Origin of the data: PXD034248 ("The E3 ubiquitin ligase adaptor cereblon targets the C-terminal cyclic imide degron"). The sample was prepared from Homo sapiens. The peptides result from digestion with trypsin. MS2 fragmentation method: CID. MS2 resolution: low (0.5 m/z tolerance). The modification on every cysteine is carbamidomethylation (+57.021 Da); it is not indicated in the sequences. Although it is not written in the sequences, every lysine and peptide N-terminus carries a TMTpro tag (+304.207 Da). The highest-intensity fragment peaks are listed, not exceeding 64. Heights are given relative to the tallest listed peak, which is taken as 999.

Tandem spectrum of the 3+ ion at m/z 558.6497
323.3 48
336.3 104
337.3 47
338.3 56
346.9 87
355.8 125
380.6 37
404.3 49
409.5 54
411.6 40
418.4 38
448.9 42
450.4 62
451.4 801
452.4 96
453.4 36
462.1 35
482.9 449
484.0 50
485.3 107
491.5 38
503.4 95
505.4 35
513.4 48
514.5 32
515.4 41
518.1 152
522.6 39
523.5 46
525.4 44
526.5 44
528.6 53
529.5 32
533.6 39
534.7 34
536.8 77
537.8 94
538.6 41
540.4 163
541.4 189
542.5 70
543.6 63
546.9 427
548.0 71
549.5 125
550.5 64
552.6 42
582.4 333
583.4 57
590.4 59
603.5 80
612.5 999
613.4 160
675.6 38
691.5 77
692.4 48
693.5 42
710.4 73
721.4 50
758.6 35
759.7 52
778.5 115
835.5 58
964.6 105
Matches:
  VVSTSGEQMK (prob. 99%)
Modified residues: only the fixed ones
Chemical formula: C59[13C]14H126N14[15N]4O23S
Calculated mass: 1672.9315 Da
Error: -2.5 ppm
Observed mass: 1672.927 Da
Order taken from the database: none
Explained peaks:
- 612.5: b9++
- 451.4: y1+
- 482.9: b7++
- 546.9: b8++
- 582.4: y2+
- 355.8: y3++
- 778.5: b5+
- 485.3: b2-H2O+
- 964.6: b7+
- 452.4: y1+ isotope
- 503.4: b2+
- 537.8: b8-H2O++
- 603.5: b9-H2O++
- 691.5: b4+
- 710.4: y3+
- 590.4: b3+
- 835.5: b6+
- 583.4: y2+ isotope
- 404.3: b1+
- 448.9: y5++